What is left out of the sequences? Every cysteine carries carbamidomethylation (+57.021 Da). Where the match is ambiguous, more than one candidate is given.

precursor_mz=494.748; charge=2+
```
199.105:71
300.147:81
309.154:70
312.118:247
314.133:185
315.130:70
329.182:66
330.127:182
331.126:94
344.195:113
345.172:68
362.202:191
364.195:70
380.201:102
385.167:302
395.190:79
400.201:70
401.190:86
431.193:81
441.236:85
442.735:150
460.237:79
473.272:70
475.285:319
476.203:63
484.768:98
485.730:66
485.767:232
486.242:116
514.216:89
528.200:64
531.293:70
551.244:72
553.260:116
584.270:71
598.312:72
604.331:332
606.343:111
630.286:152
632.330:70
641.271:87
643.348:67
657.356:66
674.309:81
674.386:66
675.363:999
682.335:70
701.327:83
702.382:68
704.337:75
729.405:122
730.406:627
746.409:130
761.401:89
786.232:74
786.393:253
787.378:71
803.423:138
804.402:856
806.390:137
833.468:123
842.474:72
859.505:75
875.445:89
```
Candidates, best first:
  (+26)-SAEAELQSK (90%)
Modified residues: an acetaldehyde adduct on the N-terminus
Theoretical neutral mass: 987.4873 Da
Backbone bonds with an ion: 6 of 8
Organism: Homo sapiens
Observed mass: 987.481 Da
Interpreted peaks: int. EAE-H2O (312.118), b3 (314.133), y6-H2O++ (329.182), int. EAE (330.127), y3-H2O (344.195), y3-NH3 (345.172), y3 (362.202), b4 (385.167), y4 (475.285), parent-NH3++ (486.242), b5 (514.216), y5 (604.331), y6-H2O (657.356), y6 (675.363), y7-H2O (786.393), y7-NH3 (787.378), y7 (804.402), y8 (875.445)

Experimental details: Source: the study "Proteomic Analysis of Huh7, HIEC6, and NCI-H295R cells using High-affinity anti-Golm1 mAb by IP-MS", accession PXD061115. The sample was prepared from Homo sapiens. Enzyme: trypsin. MS used: Bruker Daltonics timsTOF series.